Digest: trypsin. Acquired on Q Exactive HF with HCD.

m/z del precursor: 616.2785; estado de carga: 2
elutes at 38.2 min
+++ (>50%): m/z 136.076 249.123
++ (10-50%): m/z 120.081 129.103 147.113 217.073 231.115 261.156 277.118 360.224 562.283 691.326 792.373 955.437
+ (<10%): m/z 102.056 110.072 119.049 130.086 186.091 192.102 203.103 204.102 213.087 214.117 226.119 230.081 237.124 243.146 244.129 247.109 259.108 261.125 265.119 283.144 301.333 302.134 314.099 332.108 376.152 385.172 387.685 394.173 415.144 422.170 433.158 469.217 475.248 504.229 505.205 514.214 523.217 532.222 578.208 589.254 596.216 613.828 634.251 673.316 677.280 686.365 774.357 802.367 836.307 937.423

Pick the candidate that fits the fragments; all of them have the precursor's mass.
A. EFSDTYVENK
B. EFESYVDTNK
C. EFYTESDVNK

Candidate C, EFYTESDVNK.

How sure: 0.99
Ion assignments: immonium Y (136.076) | a2 (249.123) | y7 (792.373) | y5 (562.283) | y6 (691.326) | y2 (261.156) | y8 (955.437) | y1-H2O (129.103) | b2 (277.118) | immonium F (120.081) | y3 (360.224) | y1 (147.113) | int YT (265.119) | b2-H2O (259.108) | int YT-CO (237.124) | int YT-H2O (247.109) | y4 (475.248) | int TESD (433.158) | y6-H2O (673.316) | y1-NH3 (130.086) | y2-NH3 (244.129) | b4-H2O (523.217) | a1 (102.056) | y8-H2O++ (469.217) | y7-H2O (774.357) | y8-H2O (937.423) | b3-H2O (422.170) | int SDV (302.134) | int VN (214.117) | y2-H2O (243.146) | int ESD (332.108) | y7-H2O++ (387.685) | int ESD-H2O (314.099)